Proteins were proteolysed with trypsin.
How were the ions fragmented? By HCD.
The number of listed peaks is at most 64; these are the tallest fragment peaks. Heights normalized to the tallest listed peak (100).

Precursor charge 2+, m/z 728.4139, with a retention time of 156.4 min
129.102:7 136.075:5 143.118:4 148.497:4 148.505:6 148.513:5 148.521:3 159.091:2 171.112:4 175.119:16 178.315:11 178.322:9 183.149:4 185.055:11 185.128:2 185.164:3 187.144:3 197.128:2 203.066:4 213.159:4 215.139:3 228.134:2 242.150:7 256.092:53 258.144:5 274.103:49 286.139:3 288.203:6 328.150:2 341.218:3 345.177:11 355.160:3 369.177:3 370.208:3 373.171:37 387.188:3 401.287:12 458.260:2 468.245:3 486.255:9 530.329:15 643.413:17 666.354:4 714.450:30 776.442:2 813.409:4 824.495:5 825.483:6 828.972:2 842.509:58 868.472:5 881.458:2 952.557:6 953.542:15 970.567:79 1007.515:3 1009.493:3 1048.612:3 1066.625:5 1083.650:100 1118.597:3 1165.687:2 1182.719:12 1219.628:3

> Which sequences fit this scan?
DSAVLQQALELLR (99%)

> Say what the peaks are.
mz,ion
143.118,AV-CO internal
171.112,AV internal
175.119,y(1)
185.055,b(2)-H2O
185.128,AL internal
185.164,VL-CO internal
203.066,b(2)
213.159,VL internal
242.150,LQ internal
256.092,b(3)-H2O
258.144,SAV internal
274.103,b(3)
288.203,y(2)
341.218,VLQ internal
345.177,a(4)
355.160,b(4)-H2O
370.208,LQQ internal
373.171,b(4)
401.287,y(3)
458.260,a(5)
468.245,b(5)-H2O
486.255,b(5)
530.329,y(4)
643.413,y(5)
714.450,y(6)
813.409,b(8)
824.495,y(7)-H2O
825.483,y(7)-NH3
842.509,y(7)
952.557,y(8)-H2O
953.542,y(8)-NH3
970.567,y(8)
1066.625,y(9)-NH3
1083.650,y(9)
1165.687,y(10)-NH3
1182.719,y(10)

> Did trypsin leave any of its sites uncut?
Zero missed sites.

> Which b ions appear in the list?
b2, b3, b4, b5 and b8.

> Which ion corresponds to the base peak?
m/z 1083.650, ion y(9), the last 9 residues (LQQALELLR), charge 1+.